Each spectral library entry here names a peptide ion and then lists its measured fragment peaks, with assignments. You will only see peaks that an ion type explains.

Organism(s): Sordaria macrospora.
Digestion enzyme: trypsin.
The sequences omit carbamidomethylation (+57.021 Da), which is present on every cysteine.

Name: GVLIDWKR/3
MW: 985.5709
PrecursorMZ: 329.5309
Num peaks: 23
72.081 39 imm V
86.097 85 imm L/I
129.102 100 a2
157.097 11 b2
159.091 3 imm W
175.119 15 y1
199.180 45 internal-LI-CO
201.123 1 internal-ID-CO
227.176 8 internal-LI
229.118 1 internal-ID
245.150 4 y3 2+
286.188 2 y2-NH3
302.664 3 y4 2+
303.213 7 y2
342.203 2 internal-LID
359.204 6 y5 2+
415.745 4 y6 2+
472.262 1 y3-NH3
489.293 30 y3
586.308 1 y4-H2O
587.289 4 y4-NH3
604.320 83 y4
717.401 15 y5
Estimated confidence: high, 99%

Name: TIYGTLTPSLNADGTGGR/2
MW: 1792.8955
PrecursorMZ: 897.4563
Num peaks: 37
136.076 6 imm Y
187.144 19 a2
215.139 12 b2
221.092 2 internal-YG
289.160 2 y3
298.175 2 internal-PSL
304.129 7 internal-YGT-H2O
322.140 5 internal-YGT
373.210 2 internal-GTLT
378.204 2 b3
407.229 1 a4
417.213 4 b4-H2O
435.224 2 b4
447.231 20 y5
508.279 1 a5
518.261 11 b5-H2O
536.275 4 b5
562.257 2 y6
631.343 4 b6-H2O
633.295 3 y7
732.394 3 b7-H2O
747.339 6 y8
750.405 2 b7
860.425 2 y9
947.453 4 y10
1026.498 4 y11-H2O
1027.479 3 y11-NH3
1044.504 100 y11
1127.547 1 y12-H2O
1128.525 1 y12-NH3
1145.555 41 y12
1240.630 1 y13-H2O
1258.636 16 y13
1359.677 5 y14
1398.700 2 y15-H2O
1416.700 10 y15
1579.765 7 y16
Estimated confidence: high, 99%